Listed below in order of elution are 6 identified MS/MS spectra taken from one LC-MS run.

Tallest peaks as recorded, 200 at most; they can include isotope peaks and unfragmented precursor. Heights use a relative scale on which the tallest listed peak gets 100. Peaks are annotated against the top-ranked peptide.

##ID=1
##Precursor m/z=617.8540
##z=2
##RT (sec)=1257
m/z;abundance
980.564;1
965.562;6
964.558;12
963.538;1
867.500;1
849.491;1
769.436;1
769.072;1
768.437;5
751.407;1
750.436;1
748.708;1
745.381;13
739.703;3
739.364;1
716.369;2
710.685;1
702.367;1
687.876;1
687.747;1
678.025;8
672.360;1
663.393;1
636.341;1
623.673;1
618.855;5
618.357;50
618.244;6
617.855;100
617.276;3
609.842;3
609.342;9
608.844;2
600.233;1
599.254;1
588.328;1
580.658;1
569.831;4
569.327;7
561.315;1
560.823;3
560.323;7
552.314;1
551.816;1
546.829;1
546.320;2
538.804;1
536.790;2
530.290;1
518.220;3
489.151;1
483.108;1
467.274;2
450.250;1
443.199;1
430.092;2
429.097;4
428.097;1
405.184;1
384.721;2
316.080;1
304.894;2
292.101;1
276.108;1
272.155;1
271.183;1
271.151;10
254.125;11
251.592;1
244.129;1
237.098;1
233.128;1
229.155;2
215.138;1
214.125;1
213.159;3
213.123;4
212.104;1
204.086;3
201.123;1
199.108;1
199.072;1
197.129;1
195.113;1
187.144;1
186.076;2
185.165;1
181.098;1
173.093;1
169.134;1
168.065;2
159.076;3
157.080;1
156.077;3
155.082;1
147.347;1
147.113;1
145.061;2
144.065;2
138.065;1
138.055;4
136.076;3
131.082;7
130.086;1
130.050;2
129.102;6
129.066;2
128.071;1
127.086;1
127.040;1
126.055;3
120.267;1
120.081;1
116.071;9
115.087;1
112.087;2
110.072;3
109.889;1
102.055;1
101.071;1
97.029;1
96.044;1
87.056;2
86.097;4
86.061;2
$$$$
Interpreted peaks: y1 +P at 116.07; y7 at 768.44; y7++ at 384.72; y8 +V at 867.50; y9 +P at 964.56; b2 +NR at 271.15; b4 +PV at 467.27; b6 +PV at 663.39; b8 +SV at 849.49; b9 +N at 963.54; b10++ +R at 560.32; y7-NH3 at 751.41; b2-NH3 at 254.13; b4-NH3 at 450.25; b5-H2O at 546.32; a1 at 87.06; prec-H2O++ at 608.84; prec-NH3++ at 609.34; prec++ at 617.86; immonium R-NH3 at 112.09; b2 isotope at 272.16; b10++ isotope at 560.82; prec-NH3++ isotope at 609.84; prec++ isotope at 618.36; prec++ 2nd isotope at 618.86; y7 isotope at 769.44; y9 isotope at 965.56
Candidate: NRPVPVSVNRP
Conf.: 99%
Share of listed intensity explained: 58%
Species: Hermetia illucens
Residues the ladder does not order: N1-R2, P5-V6, S7-V8

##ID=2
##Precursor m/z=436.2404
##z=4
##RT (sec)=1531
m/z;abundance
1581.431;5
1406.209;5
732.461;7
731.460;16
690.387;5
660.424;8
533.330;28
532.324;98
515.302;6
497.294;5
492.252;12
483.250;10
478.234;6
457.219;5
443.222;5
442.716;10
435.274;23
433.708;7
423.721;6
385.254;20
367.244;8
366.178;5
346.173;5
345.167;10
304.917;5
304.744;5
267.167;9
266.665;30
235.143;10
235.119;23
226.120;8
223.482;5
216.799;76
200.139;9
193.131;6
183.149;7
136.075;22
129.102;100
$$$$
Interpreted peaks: y4 at 532.32; y4++ at 266.67; y5 +K at 660.42; y6 +A at 731.46; y8++ +YV at 497.29; y11++ +KEE at 690.39; b2 +HP at 235.12; y4-NH3 at 515.30; b3-H2O at 345.17; b6-H2O++ at 366.18; int(AK) at 200.14; int(PQ) at 226.12; int(PLR) at 367.24; immonium Y at 136.08; y4++ isotope at 267.17; b3-H2O isotope at 346.17; y4 isotope at 533.33; y6 isotope at 732.46
Candidate: HPQKEEYVAKPLRF
Conf.: 90%
Share of listed intensity explained: 48%
Species: Hermetia illucens
Residues the ladder does not order: H1-P2, K4-E6, Y7-V8, P11-F14

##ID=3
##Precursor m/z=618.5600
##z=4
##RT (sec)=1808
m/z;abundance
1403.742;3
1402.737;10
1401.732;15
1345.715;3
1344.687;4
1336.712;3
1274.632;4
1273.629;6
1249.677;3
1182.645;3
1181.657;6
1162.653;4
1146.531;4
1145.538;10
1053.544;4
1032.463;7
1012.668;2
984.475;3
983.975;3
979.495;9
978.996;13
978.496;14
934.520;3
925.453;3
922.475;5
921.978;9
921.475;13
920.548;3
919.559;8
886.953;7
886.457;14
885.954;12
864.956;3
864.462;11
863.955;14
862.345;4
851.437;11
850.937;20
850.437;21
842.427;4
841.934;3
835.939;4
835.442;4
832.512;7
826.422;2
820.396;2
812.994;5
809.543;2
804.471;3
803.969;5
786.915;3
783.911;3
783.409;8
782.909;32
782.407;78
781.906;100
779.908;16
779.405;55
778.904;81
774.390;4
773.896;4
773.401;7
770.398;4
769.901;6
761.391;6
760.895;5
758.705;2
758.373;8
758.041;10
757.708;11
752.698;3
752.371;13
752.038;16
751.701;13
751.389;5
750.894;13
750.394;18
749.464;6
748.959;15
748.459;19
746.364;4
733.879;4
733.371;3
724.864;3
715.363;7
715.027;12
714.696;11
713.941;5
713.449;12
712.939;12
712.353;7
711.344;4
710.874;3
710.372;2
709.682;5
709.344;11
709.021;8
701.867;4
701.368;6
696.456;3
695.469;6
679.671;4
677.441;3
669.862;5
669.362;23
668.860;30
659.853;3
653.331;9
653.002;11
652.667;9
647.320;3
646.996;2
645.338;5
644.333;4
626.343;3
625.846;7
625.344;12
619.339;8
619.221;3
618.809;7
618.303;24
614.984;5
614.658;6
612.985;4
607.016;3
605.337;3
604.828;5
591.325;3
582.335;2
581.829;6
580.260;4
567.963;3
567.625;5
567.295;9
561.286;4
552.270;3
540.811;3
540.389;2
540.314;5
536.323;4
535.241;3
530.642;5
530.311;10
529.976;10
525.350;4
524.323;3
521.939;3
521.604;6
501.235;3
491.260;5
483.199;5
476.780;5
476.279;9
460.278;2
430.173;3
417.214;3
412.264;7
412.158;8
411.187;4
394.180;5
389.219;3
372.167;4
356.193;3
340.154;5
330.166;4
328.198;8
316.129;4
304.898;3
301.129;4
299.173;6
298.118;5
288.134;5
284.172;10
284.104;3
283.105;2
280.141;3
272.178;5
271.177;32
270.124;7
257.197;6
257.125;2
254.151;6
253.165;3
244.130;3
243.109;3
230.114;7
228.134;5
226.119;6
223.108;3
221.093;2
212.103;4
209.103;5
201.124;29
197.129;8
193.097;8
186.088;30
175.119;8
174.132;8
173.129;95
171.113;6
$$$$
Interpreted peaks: y1 +R at 175.12; y8++ at 476.28; y9++ +Q at 540.31; y10++ +E at 604.83; y13++ +PQE at 781.91; y13+++ at 521.60; y14++ +H at 850.44; y14+++ at 567.30; y15++ +A at 885.95; y16++ +A at 921.48; y16+++ at 614.66; y17++ +N at 978.50; y17+++ at 652.67; y18+++ +W at 714.70; y19+++ +E at 757.71; b2 +SL at 201.12; b3 +E at 330.17; y8-NH3 at 934.52; y12-NH3++ at 724.86; y13-NH3++ at 773.40; a2 at 173.13; int(NAA) at 257.13; int(AAH) at 280.14; int(WNA) at 372.17; int(EWN) at 430.17; a2 isotope at 174.13; y8++ isotope at 476.78; y13+++ isotope at 521.94; y9++ isotope at 540.81; y14+++ isotope at 567.63; y14+++ 2nd isotope at 567.96; y17+++ isotope at 653.00; y17+++ 2nd isotope at 653.33; y18+++ isotope at 715.03; y18+++ 2nd isotope at 715.36; y19+++ isotope at 758.04; y19+++ 2nd isotope at 758.37; y19+++ 3rd isotope at 758.71; y13-NH3++ isotope at 773.90; y13++ isotope at 782.41; y13++ 2nd isotope at 782.91; y13++ 3rd isotope at 783.41; y14++ isotope at 850.94; y14++ 2nd isotope at 851.44; y15++ isotope at 886.46; y15++ 2nd isotope at 886.95; y16++ isotope at 921.98; y16++ 2nd isotope at 922.48; y17++ isotope at 979.00; y17++ 2nd isotope at 979.50
Candidate: SLEWNAAHPQEEQPQGQPIRR
Conf.: 98%
Share of listed intensity explained: 39%
Species: Hermetia illucens
Residues the ladder does not order: S1-L2, P9-E11, P14-R20

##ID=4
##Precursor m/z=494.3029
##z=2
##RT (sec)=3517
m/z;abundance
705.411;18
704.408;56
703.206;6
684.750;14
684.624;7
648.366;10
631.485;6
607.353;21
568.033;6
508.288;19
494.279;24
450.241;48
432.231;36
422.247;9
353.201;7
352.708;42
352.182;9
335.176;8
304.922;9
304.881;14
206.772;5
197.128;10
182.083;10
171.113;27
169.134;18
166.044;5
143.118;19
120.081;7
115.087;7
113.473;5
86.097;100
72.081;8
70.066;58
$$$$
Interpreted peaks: y1 +Y at 182.08; y4 +ARV at 508.29; y5 +V at 607.35; y6 +P at 704.41; y6++ at 352.71; b2 +GL at 171.11; a2 at 143.12; int(PV-CO) at 169.13; int(PV) at 197.13; immonium P at 70.07; immonium V at 72.08; immonium L/I at 86.10; y6 isotope at 705.41
Candidate: GLLPVARVY
Conf.: 99%
Share of listed intensity explained: 63%
Species: Hermetia illucens
Residues the ladder does not order: G1-L2, A6-V8

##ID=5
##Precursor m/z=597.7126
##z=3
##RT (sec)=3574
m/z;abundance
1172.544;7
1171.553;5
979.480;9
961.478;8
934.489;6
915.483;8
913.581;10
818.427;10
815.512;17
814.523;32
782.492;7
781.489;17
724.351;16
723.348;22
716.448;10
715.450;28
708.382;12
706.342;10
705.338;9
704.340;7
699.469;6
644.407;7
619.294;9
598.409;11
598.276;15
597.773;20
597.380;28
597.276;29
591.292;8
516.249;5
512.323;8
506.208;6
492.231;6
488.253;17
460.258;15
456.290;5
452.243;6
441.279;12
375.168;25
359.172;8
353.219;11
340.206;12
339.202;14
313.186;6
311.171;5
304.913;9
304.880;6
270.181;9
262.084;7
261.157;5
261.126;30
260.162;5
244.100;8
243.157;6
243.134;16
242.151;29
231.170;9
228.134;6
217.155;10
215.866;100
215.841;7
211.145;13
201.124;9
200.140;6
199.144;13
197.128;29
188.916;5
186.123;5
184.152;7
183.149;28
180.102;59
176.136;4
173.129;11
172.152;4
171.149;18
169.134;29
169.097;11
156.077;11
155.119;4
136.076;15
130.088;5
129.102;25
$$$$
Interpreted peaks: y2 +LV at 231.17; y6 at 644.41; y7 +A at 715.45; y8 +V at 814.52; y9 +V at 913.58; b2 +VV at 199.14; b3 +A at 270.18; b9 at 781.49; a2 at 171.15; a2 isotope at 172.15; y7 isotope at 716.45; b9 isotope at 782.49
Candidate: VVAAKAVAAPVVAARSVLV
Conf.: 90%
Share of listed intensity explained: 15%
Species: Hermetia illucens
Residues the ladder does not order: A4-A9, A14-V17, L18-V19

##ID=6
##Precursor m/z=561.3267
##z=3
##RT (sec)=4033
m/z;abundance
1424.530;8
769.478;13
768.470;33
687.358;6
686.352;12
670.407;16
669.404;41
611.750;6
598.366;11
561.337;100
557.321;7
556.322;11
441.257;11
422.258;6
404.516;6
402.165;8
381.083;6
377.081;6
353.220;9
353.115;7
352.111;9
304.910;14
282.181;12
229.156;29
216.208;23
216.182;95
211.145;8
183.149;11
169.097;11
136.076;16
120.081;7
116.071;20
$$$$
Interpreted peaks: y2 +PL at 229.16; y6 at 598.37; y7 +A at 669.40; y8 +V at 768.47; b2 +AP at 169.10; b3 +L at 282.18; b4 +A at 353.22; y2-H2O at 211.15; b7-H2O at 686.35; immonium Y at 136.08; y7 isotope at 670.41; b7-H2O isotope at 687.36; y8 isotope at 769.48
Candidate: APLAYSTPLVAARAAPL
Conf.: 90%
Share of listed intensity explained: 38%
Species: Hermetia illucens
Residues the ladder does not order: A1-P2, Y5-L9, A12-A15, P16-L17

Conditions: Material from Hermetia illucens was analysed. Conditions of this sample: material: whole larvae; time: fifth-instar larvae, 24 h after challenge; treatment: untreated control; extract: 8 M urea lysate, ultrafiltration filtrate (peptides). No protease digestion was performed before the peptides were measured. Acquired on Q Exactive HF-X with HCD.